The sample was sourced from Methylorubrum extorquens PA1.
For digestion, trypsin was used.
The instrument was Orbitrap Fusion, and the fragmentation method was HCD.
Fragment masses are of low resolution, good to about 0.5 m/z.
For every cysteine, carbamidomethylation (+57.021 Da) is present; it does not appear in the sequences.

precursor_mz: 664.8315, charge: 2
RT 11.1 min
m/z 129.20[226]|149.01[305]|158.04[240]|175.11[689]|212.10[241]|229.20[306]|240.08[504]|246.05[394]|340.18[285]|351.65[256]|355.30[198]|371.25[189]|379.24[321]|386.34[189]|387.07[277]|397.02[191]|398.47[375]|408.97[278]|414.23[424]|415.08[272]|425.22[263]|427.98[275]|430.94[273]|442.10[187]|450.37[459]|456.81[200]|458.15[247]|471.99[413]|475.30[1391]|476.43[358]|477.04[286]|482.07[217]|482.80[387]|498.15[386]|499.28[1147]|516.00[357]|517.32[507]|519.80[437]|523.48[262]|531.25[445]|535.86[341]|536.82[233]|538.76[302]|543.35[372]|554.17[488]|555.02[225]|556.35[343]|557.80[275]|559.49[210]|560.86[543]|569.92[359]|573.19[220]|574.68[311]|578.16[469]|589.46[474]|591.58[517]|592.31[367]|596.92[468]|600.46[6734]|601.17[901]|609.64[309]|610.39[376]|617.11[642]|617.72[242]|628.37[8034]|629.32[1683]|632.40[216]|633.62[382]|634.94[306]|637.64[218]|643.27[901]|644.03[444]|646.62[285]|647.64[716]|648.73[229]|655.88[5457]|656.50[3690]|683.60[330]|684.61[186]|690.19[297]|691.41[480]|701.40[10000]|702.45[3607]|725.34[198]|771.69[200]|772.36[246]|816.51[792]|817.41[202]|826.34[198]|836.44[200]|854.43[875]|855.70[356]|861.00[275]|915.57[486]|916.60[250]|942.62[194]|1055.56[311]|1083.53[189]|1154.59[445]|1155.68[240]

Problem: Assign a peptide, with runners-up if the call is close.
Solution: EQRVDPETQAR, 99%

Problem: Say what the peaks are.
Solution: {"175.11": "y1", "229.20": "y2-NH3", "240.08": "b2-H2O", "414.23": "b3", "475.30": "y4", "476.43": "y4 13C", "600.46": "y10++", "610.39": "b5-H2O", "628.37": "b5", "629.32": "b5 13C", "655.88": "precursor-H2O++", "701.40": "y6", "702.45": "y6 13C", "725.34": "b6", "816.51": "y7", "817.41": "y7 13C", "836.44": "b7-H2O", "854.43": "b7", "915.57": "y8", "916.60": "y8 13C", "1055.56": "a9", "1083.53": "b9", "1154.59": "b10", "1155.68": "b10 13C"}